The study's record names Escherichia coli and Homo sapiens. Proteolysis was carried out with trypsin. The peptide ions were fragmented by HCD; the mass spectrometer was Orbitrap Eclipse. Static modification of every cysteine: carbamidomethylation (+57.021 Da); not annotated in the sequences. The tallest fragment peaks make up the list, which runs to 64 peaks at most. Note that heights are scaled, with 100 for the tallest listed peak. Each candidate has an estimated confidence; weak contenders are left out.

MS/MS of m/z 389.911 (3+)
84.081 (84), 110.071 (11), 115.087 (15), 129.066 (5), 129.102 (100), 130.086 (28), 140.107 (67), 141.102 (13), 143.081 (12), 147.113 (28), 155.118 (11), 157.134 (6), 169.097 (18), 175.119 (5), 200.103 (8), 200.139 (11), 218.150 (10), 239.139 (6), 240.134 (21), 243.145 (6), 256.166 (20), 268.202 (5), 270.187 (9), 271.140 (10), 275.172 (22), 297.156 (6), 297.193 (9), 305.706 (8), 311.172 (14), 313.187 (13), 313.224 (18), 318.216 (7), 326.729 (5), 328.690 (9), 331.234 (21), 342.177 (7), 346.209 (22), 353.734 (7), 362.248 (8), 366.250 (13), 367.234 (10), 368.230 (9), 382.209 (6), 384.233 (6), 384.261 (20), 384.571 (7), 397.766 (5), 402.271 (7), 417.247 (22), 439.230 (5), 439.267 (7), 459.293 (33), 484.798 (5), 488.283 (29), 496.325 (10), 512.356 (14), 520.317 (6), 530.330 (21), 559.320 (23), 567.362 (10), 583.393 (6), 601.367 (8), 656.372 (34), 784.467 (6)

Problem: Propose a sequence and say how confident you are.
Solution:
  KKVHSVSALAK (0.99)

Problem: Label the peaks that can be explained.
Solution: {"immonium K-NH3": 84.081, "immonium H": 110.071, "b2^2": 129.102, "y1-NH3": 130.086, "y1": 147.113, "y2-H2O": 200.139, "y2": 218.150, "internal-ALA": 256.166, "y3-H2O": 313.224, "y3": 331.234, "precursor-NH3^3": 384.233, "y4-H2O": 384.261, "precursor-NH3^3 iso1": 384.571, "y4": 402.271, "y10^2": 520.317}